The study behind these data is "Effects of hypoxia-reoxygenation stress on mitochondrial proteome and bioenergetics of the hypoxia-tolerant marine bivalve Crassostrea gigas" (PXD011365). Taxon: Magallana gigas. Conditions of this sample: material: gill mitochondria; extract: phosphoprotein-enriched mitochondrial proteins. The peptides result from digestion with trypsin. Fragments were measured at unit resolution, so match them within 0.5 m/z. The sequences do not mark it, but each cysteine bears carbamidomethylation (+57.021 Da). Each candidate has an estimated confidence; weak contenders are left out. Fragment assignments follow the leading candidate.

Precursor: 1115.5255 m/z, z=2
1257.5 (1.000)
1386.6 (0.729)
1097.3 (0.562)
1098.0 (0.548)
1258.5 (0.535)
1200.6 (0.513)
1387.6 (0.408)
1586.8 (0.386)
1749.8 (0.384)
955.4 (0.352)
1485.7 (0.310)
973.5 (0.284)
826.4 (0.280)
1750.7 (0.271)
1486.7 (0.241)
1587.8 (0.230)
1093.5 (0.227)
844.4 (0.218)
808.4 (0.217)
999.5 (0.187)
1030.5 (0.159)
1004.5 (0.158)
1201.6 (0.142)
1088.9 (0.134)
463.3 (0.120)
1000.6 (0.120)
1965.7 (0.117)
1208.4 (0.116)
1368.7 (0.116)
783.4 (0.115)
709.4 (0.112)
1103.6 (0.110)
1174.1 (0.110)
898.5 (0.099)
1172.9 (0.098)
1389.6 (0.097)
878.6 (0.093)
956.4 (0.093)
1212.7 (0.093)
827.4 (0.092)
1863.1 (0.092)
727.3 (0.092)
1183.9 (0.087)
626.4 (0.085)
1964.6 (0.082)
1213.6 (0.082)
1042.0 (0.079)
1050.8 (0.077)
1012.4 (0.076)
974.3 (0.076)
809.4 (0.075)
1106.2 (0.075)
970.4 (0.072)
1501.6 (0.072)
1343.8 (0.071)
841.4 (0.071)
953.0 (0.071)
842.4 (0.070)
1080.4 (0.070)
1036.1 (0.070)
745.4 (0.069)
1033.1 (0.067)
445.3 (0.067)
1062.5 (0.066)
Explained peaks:
y7	841.4
y8 +Y	1004.5
y9 +V	1103.6
y10 +P	1200.6
y11 +G	1257.5
y12 +E	1386.6
y13 +V	1485.7
y14 +T	1586.8
y15 +Y	1749.8
b6	745.4
b7 +V	844.4
b8 +E	973.5
b9 +G	1030.5
b12 +PVY	1389.6
y12-H2O	1368.7
y18-H2O 2+	1042.0
b4-H2O	463.3
b5-H2O	626.4
b6-H2O	727.3
b7-H2O	826.4
b8-H2O	955.4
b9-H2O	1012.4
b7-H2O isotope	827.4
b8-H2O isotope	956.4
y10 isotope	1201.6
y11 isotope	1258.5
y12 isotope	1387.6
y13 isotope	1486.7
y14 isotope	1587.8
y15 isotope	1750.7
Sequences that fit:
1. EHTIYTVEGPVYEMADFTK: 99%
Modified residues: none | Monoisotopic mass: 2229.0300 Da | Precursor error: +2.9 ppm | Intensity explained: 64% | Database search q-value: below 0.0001 | Order not shown by the fragments: E1-I4, E13-K19